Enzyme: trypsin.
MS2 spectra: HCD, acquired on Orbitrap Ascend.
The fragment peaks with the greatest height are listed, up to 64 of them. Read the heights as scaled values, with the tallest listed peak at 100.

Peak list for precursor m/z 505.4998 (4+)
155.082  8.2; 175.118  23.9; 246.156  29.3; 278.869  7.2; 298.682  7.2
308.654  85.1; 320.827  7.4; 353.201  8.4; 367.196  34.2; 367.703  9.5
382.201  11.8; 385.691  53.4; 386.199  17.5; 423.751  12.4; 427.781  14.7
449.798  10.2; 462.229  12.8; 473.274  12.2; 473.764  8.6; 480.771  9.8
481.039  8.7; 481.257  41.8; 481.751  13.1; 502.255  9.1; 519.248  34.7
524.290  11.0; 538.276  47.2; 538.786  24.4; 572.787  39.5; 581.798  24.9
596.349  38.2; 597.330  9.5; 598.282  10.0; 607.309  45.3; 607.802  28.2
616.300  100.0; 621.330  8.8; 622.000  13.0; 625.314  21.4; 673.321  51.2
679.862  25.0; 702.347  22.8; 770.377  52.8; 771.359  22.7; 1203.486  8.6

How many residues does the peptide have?
Residue count: 17.

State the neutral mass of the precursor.
Neutral mass = 4 × (m/z − 1.00728) = 2017.970 Da.

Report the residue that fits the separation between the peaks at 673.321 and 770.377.
With a residue mass of 97.053, proline (P) matches the gap of 97.056.

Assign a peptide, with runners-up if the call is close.
(tmtpro)-GPHHLDNSSPGPGSEAR
Probability: 0.99

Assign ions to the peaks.
155.082 PG internal, 175.118 y1, 246.156 y2, 298.682 b3^2, 308.654 y6^2, 385.691 y8^2, 423.751 b5^2, 462.229 y4, 481.257 b6^2, 519.248 y5, 538.276 b7^2, 572.787 b8-H2O^2, 581.798 b8^2, 596.349 b3, 616.300 y6, 625.314 b9^2, 673.321 y7, 702.347 b11^2, 770.377 y8

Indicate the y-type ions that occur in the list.
y1, y2, y4, y5, y6, y7 and y8.

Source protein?
Ataxin-2-like protein (ATXN2L, Q8WWM7, Homo sapiens), residues 383 to 399; the same sequence is also encoded elsewhere (other genes: 1).

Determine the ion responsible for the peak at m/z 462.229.
The peak at m/z 462.229 is y4: the last 4 residues (SEAR), charge 1+.